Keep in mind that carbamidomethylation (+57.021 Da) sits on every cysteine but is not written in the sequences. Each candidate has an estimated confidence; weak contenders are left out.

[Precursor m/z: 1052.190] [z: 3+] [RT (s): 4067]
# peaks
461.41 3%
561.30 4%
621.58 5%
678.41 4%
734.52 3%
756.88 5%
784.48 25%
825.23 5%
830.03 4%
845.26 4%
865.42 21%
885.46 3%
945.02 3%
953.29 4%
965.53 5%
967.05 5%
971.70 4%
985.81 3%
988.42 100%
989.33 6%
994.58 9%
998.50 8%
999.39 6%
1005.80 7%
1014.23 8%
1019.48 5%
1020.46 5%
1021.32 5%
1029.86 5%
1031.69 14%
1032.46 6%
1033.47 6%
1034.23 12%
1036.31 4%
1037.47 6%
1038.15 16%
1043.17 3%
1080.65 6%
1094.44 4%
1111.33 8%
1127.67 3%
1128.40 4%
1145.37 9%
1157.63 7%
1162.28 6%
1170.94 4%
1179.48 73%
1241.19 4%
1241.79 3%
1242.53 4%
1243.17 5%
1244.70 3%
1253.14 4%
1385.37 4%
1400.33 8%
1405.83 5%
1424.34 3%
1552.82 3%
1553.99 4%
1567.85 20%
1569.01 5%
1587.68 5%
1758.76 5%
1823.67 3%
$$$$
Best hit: YGWIDQGFLVPDPVPAELYEPFGQFAAK (prob. 0.90)
Formula: C153H212N32O41
Monoisotopic mass: 3153.5488 Da
Cleavages seen: 6 of 27
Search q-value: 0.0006
Measured neutral mass: 3153.548 Da
Residues whose order the peaks leave open: Y1-L9, P11-V14, P15-L18, P21-K28
Ion assignments: y(8)+ at 865.42, y(9)+ at 994.58, y(10)+ at 1157.63, y(14)+ at 1567.85, y(14)++ at 784.48, y(18)++ at 988.42, y(19)++ at 1038.15, b(9)+ at 1080.65, b(10)+ at 1179.48, b(20)++ at 1145.37, y(14)+ 13C at 1569.01

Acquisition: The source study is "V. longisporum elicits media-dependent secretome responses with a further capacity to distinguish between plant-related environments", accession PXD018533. Biological source: Verticillium longisporum. Sample conditions: strain: Vl43; material: culture supernatant (exoproteome); medium: simulated xylem medium; time: 4 days in test medium after 4 days pre-culture. The peptides come from proteins digested with trypsin. The mass spectrometer used was LTQ Orbitrap Velos, with CID as the fragmentation method. MS2 resolution: low (0.5 m/z tolerance).